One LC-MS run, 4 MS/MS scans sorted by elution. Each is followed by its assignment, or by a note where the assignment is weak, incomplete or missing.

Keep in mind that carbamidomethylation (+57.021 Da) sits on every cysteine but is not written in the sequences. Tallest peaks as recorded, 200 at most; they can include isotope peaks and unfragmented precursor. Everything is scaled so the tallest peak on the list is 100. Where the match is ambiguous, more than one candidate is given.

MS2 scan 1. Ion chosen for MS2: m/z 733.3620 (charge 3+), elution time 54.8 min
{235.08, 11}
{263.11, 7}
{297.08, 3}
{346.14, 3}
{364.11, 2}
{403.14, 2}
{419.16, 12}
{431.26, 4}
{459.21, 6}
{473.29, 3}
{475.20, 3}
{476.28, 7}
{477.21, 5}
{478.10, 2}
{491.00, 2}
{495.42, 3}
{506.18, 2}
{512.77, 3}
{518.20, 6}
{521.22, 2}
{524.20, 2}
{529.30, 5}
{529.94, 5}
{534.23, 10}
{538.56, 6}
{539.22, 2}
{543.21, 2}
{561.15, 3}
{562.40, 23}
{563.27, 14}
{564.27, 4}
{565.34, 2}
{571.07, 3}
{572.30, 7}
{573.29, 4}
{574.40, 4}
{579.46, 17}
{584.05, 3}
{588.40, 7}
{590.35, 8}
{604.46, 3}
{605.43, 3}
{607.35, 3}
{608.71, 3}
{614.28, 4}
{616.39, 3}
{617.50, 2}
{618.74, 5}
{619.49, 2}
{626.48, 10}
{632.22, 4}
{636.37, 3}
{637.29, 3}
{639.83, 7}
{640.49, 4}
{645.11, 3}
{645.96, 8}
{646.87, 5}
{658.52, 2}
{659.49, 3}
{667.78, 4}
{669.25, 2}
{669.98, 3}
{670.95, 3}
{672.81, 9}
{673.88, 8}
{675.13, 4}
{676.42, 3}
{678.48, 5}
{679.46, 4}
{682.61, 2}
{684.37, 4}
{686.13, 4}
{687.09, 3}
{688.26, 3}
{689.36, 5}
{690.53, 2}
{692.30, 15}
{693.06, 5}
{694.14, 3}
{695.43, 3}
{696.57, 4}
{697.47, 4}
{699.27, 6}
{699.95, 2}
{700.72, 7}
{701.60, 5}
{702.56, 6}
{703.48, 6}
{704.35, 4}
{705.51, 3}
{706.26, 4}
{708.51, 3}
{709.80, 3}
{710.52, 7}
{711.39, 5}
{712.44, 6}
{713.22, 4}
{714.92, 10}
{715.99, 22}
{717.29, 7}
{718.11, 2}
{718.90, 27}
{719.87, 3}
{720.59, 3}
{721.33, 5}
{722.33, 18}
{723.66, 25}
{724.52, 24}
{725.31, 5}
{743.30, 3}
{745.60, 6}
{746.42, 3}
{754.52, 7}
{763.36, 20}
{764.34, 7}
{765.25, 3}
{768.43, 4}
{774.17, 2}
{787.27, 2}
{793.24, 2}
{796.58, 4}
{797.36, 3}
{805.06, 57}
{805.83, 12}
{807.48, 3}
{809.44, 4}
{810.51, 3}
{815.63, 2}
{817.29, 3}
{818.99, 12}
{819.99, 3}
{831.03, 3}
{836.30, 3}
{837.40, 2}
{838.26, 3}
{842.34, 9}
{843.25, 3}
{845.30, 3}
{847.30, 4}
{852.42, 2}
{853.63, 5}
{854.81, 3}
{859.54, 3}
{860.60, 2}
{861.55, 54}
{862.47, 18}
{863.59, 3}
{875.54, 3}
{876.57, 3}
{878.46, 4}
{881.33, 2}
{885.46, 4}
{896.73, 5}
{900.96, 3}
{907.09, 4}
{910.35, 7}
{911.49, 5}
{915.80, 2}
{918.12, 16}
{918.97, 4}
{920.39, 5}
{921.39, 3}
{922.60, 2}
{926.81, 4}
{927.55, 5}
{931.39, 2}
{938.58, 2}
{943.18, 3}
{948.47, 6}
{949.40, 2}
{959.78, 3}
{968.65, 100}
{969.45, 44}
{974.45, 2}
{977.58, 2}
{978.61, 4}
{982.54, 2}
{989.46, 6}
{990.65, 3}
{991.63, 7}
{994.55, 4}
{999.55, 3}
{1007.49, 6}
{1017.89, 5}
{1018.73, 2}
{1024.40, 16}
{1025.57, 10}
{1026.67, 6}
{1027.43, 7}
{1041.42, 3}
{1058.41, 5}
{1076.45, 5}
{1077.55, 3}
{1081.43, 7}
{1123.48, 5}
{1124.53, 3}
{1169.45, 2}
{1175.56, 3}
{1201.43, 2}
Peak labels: 534.23: y9++, 672.81: y11++ +N(+0.98)Y, 723.66: y12++ +T, 805.06: y13++ +Y, 861.55: y14++ +I, 918.12: y15++ +L, 968.65: y16++ +T, 590.35: b5, 235.08: a2, 562.40: a5
Peptide: YVTLIYTN(+0.98)YENGKNDYVK
Confidence: likely
Runners-up: YVTLIYTNYEN(+0.98)GKNDYVK, unlikely
The peaks do not settle the modification site.
Protein: Glutathione S-transferase P 1 (Gstp1, P19157); Position in protein: 104-121; Taxon: Mus musculus; Neutral mass: 2197.064 Da

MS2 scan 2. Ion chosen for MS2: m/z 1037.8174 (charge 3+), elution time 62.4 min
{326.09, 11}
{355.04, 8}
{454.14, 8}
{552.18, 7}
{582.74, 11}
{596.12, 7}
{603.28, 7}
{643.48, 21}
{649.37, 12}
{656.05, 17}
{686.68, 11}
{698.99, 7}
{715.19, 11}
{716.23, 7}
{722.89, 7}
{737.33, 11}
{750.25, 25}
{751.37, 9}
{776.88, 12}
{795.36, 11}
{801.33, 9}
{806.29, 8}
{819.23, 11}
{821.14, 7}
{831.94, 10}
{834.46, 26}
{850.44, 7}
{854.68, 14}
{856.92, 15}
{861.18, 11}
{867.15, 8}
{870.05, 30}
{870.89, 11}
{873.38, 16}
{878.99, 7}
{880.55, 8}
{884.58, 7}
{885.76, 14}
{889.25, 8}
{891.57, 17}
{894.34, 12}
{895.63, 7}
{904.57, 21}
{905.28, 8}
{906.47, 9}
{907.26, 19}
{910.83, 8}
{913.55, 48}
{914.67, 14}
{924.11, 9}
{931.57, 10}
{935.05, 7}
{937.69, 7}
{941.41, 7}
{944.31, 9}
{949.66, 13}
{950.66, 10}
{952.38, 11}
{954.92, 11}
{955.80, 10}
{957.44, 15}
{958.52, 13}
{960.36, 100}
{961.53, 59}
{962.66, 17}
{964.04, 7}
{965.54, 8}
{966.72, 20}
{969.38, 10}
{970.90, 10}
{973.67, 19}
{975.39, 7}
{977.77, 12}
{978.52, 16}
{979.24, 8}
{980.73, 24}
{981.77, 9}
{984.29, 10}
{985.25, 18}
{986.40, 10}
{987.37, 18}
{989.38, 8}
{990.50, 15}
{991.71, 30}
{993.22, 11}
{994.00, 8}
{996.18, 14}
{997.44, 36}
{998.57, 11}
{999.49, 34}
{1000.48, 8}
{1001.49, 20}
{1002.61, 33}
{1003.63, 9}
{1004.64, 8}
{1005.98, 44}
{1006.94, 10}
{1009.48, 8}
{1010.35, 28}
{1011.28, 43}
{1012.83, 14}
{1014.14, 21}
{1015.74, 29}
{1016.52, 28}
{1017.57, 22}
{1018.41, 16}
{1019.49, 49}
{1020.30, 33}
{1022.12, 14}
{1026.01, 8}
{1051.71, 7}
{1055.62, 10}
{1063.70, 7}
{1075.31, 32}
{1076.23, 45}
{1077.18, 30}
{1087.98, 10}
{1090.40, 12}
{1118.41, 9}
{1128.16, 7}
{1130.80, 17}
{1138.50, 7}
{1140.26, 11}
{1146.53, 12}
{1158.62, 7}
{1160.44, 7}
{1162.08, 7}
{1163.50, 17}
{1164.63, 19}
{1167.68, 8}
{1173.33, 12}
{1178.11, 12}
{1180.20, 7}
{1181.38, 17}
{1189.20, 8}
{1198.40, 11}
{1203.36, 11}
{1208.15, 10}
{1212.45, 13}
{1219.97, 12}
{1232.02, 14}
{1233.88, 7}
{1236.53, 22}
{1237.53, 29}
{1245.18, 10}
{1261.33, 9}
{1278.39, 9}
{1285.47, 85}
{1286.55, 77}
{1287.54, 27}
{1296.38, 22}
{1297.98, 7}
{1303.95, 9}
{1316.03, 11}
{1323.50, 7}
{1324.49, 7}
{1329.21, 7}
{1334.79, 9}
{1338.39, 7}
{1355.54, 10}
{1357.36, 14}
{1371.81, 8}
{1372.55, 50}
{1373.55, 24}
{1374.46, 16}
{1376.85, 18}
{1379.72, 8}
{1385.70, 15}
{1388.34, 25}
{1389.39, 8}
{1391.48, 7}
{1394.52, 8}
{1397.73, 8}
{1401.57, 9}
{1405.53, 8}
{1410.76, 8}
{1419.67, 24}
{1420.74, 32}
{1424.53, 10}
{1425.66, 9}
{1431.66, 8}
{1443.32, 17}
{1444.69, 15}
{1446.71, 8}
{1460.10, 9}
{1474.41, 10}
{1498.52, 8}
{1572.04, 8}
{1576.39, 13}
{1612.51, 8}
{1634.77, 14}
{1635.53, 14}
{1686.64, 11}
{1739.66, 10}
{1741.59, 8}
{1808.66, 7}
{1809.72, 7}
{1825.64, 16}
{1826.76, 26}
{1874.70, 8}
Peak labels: 750.25: y6, 960.36: y8 +PI, 1075.31: y9 +D, 1285.47: y11 +PL, 1372.55: y12 +S, 1686.64: y15 +NEA, 894.34: y16++ +T, 1874.70: y17 +S, 987.37: y18++ +V, 1146.53: y22++, 1391.48: y26++, 819.23: b7, 906.47: b8 +S, 993.22: b9 +S, 1236.53: b12 +SGV, 1323.50: b13 +S, 1424.53: b14 +T, 834.46: b16++ +NE, 870.05: b17++ +A, 1825.64: b18 +S, 913.55: b18++, 1076.23: b21++ +PLD, 801.33: b7-H2O, 889.25: b8-NH3, 975.39: b9-H2O, 1808.66: b18-NH3, 751.37: y6 iso1, 961.53: y8 iso1, 1286.55: y11 iso1, 1324.49: b13 iso1, 1373.55: y12 iso1, 1425.66: b14 iso1, 1809.72: b18-NH3 iso1
Peptide: RGDVLDYSSSGVSTNEASPLDPITEEDEK as its M+1 isotope
Confidence: confident
Modified residues: none; Backbone bonds with an ion: 14 of 28; Neutral mass: 3110.430 Da (M+1 peak)

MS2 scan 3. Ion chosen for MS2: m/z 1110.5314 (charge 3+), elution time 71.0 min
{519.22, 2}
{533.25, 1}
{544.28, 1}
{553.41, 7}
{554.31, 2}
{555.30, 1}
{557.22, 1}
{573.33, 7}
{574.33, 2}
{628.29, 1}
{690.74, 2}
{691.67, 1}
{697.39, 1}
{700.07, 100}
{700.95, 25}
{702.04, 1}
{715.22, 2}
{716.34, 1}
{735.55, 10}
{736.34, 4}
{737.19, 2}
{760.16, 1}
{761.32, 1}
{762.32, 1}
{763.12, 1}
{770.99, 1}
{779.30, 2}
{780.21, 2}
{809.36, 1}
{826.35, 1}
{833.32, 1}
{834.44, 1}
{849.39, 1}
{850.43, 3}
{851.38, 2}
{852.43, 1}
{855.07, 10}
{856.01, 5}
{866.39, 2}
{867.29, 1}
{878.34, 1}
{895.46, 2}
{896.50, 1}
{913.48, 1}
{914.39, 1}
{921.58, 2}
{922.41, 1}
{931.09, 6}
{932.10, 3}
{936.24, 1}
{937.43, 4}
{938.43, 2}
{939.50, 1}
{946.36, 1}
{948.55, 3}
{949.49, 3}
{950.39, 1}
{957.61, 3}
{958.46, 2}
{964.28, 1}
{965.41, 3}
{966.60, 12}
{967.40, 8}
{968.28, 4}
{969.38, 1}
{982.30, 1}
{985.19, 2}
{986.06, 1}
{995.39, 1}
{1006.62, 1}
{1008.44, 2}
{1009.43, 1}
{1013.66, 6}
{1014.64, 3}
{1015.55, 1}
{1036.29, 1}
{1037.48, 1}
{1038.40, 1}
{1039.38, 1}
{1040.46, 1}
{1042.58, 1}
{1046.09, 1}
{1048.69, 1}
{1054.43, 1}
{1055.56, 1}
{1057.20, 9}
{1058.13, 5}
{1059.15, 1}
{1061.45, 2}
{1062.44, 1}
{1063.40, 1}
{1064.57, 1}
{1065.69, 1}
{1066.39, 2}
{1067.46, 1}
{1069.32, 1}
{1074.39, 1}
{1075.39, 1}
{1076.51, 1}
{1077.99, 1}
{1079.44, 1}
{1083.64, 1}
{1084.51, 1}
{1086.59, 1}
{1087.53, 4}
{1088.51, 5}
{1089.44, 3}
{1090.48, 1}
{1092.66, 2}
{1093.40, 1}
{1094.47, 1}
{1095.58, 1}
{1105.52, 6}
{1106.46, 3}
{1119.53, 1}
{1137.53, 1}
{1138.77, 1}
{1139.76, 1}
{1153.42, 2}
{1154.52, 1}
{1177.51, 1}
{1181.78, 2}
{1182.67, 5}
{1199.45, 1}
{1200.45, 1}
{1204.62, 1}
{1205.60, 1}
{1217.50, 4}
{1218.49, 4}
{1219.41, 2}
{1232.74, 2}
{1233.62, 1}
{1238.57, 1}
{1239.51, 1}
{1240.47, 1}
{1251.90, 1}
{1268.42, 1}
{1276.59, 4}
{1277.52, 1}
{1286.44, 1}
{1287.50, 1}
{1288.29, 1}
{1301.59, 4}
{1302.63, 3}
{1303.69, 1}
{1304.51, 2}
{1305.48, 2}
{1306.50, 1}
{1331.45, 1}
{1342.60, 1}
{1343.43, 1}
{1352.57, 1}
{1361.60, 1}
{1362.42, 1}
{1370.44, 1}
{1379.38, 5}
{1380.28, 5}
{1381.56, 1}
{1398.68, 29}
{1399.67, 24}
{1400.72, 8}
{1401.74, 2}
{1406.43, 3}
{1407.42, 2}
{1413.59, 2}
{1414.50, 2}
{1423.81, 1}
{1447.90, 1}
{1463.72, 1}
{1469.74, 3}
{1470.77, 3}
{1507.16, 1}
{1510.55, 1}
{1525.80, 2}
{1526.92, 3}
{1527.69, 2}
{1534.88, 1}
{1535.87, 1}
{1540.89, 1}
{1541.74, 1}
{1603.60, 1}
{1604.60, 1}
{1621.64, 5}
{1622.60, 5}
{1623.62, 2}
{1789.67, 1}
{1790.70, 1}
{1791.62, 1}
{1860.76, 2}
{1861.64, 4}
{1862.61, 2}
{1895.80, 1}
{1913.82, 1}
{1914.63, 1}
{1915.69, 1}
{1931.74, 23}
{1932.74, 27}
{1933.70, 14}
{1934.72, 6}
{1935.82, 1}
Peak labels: 573.33: y5, 850.43: y7 +NY, 937.43: y8 +S, 1105.52: y10 +PA, 553.41: y10++, 1301.59: y12 +PV, 1398.68: y13 +P, 700.07: y13++, 1469.74: y14 +A, 735.55: y14++, 855.07: y17++ +PAA, 985.19: y19++ +PY, 1013.66: y20++ +G, 1057.20: y21++ +S, 519.22: b5, 779.30: b7 +PY, 967.40: b9 +ST, 1217.50: b11 +SY, 1304.51: b12 +S, 1621.64: b15 +GPY, 1860.76: b18 +PAA, 931.09: b18++, 1931.74: b19 +A, 966.60: b19++, 1087.53: y10-H2O, 1088.51: y10-NH3, 574.33: y5 iso1, 938.43: y8 iso1, 968.28: b9 iso1, 1089.44: y10-NH3 iso1, 1106.46: y10 iso1, 1302.63: y12 iso1, 1305.48: b12 iso1, 1399.67: y13 iso1, 1470.77: y14 iso1, 1622.60: b15 iso1, 1932.74: b19 iso1
Peptide: GPYSNPYSTSYSGPYPAAAPPVPASNYPTISR
Confidence: confident
Modified residues: none; Backbone bonds with an ion: 14 of 31; Protein: Fibulin-5 (Fbln5, Q9WVH9); Position in protein: 78-109; Taxon: Mus musculus; Neutral mass: 3328.572 Da

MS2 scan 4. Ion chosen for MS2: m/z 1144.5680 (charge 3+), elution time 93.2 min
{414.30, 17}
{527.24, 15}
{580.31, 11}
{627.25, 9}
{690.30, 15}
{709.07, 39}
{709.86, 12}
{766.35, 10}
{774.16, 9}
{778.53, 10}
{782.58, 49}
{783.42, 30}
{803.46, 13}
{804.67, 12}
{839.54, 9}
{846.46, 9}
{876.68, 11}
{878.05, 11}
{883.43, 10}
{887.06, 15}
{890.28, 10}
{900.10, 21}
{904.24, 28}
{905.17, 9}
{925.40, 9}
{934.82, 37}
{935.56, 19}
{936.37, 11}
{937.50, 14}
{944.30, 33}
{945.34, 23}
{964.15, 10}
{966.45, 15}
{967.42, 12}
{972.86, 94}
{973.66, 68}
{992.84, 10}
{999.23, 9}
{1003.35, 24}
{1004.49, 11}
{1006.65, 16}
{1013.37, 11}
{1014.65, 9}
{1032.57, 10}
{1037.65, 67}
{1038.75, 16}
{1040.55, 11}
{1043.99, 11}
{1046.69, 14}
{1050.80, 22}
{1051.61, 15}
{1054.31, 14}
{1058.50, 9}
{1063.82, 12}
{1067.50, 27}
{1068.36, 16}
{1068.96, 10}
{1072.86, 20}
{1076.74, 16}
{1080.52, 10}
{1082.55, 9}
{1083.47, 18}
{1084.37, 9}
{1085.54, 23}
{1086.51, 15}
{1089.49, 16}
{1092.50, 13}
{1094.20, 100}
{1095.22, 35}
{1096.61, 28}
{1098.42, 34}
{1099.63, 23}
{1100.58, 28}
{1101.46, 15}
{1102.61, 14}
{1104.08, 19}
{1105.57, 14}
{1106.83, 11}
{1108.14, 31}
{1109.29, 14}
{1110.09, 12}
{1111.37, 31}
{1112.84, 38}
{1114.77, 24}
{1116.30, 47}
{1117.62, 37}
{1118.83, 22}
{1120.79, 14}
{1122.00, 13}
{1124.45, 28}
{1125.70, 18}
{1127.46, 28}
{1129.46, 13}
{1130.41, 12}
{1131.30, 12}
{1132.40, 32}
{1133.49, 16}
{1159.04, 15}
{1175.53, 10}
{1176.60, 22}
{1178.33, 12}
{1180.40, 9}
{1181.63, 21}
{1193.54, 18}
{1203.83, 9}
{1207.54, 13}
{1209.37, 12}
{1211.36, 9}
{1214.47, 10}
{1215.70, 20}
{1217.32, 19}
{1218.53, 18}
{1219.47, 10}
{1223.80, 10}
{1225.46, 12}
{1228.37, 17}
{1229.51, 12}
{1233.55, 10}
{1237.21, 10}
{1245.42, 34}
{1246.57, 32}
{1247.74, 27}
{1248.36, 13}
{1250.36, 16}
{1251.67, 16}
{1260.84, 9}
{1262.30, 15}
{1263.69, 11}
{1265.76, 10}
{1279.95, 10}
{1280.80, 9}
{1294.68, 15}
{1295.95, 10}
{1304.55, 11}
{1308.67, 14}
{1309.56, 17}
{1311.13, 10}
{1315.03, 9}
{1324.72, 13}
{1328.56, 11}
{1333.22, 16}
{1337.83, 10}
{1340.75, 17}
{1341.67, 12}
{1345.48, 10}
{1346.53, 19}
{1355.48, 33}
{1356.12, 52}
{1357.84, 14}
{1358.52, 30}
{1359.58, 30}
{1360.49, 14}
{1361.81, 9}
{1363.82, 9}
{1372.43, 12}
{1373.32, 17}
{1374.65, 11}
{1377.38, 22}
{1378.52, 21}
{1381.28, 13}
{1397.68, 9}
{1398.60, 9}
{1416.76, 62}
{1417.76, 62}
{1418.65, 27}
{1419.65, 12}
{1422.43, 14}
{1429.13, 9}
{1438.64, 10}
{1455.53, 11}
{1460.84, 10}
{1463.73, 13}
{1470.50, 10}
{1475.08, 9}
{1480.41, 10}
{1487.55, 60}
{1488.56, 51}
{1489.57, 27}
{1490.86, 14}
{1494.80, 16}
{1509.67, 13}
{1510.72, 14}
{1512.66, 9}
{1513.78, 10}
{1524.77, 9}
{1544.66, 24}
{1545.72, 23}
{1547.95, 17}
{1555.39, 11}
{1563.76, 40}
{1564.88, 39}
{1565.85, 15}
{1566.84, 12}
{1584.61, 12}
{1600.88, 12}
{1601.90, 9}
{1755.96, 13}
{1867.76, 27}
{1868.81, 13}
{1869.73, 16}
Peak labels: 527.24: y5, 690.30: y6 +Y, 803.46: y7 +L, 1175.53: y11, 1416.76: y14 +PGS, 709.07: y14++, 1563.76: y15 +M(+15.99), 782.58: y15++, 944.30: y18++ +PLI, 972.86: y19++ +G, 1480.41: y28++, 1003.35: b9, 1116.30: b10 +L, 1245.42: b11 +E, 1358.52: b12 +L, 1487.55: b13 +E, 878.05: b16++ +GPL, 1867.76: b17 +I, 934.82: b17++, 1207.54: b23++, 1100.58: y10-H2O, 1098.42: b10-H2O, 1228.37: b11-NH3, 1470.50: b13-NH3, 1544.66: b14 or y29++, 1004.49: b9 iso1, 1101.46: y10-H2O iso1, 1229.51: b11-NH3 iso1, 1246.57: b11 iso1, 1359.58: b12 iso1, 1417.76: y14 iso1, 1488.56: b13 iso1, 1564.88: y15 iso1, 1868.81: b17 iso1
Peptide: LDDQSEDEALELEGPLIM(+15.99)PGSGTDVLYIGPLK as its M+1 isotope
Confidence: probable
Modified residues: oxidation on M18; Backbone bonds with an ion: 15 of 31; Protein: Fermitin family member 2 (Fermt2, A6X940); Position in protein: 155-186; Taxon: Mus musculus; Neutral mass: 3430.682 Da (M+1 peak)

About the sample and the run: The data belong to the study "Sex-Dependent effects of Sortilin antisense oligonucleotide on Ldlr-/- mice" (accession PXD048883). The sample originates from Mus musculus. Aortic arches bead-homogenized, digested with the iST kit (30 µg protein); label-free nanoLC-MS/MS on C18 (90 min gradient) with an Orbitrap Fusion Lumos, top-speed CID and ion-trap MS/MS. Sample conditions: material: aortic arch; genotype: Ldlr knockout; medium: high-fat diet; time: 15 weeks of treatment; treatment: control antisense oligonucleotide (ASO-CT). Protease: trypsin. Instrument = Orbitrap Fusion Lumos; fragmentation = CID. Fragments were measured at unit resolution, so match them within 0.5 m/z.